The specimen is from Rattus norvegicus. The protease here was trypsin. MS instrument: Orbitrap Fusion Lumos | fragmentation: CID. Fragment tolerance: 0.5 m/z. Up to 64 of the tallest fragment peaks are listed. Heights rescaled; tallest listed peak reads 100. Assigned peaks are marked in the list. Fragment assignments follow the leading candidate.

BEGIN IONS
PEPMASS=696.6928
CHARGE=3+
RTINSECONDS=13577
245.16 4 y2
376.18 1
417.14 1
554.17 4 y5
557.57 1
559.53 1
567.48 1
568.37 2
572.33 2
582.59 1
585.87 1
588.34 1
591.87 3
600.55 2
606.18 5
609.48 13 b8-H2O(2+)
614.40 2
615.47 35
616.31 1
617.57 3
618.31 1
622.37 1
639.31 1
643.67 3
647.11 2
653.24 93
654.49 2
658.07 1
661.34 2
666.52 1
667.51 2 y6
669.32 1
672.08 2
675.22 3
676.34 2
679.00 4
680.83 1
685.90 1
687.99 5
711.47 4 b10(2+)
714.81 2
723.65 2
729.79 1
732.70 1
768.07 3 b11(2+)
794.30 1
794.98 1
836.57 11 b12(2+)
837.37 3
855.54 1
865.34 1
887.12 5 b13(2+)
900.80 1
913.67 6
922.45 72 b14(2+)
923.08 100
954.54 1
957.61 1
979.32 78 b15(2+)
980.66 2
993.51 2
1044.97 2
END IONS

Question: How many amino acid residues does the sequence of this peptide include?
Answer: 16 residues in total.

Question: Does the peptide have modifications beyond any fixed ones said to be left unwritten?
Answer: Yes, the peptide is modified: a TMT 6/10/11-plex tag on the N-terminus.

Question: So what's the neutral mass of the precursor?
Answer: Mass (neutral) 2087.057 Da, computed as (m/z − 1.00728) × 3.

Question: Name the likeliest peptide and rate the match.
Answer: [TMT6plex]-YNEDLELEDAIHTAIL
Estimated probability: 0.99